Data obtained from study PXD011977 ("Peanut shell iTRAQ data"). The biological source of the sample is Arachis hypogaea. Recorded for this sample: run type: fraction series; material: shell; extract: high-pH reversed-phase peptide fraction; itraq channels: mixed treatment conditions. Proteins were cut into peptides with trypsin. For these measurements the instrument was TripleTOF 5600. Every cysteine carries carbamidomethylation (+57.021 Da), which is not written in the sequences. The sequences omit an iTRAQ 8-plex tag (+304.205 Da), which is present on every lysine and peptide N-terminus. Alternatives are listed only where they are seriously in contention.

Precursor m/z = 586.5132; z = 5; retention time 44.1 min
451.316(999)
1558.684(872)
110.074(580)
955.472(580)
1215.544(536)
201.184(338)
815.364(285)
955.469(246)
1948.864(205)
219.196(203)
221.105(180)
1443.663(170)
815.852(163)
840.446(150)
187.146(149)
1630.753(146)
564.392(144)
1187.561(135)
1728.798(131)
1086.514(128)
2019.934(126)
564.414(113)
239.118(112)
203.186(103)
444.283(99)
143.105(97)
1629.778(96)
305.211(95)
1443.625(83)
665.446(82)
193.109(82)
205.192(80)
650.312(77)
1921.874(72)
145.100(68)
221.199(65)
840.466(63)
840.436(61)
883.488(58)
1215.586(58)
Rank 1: RYTDDMELDDAVHTAILTLK
Confidence in the match: 0.99
Chemical formula: C114[13C]14H210N32[15N]2O41S | Calculated mass: 2927.5524 Da | Precursor mass error: -7.8 ppm | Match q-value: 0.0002
Matched peaks:
451.316,y1
564.392,y2
665.446,y3
840.446,b4
955.472,b5
1086.514,b6
1215.544,b7
1443.663,b9
1558.684,b10
815.364,b11^2
1728.798,b12
1948.864,b14-H2O
2019.934,b15-H2O
1187.561,a7
110.074,imm H
305.211,whole tag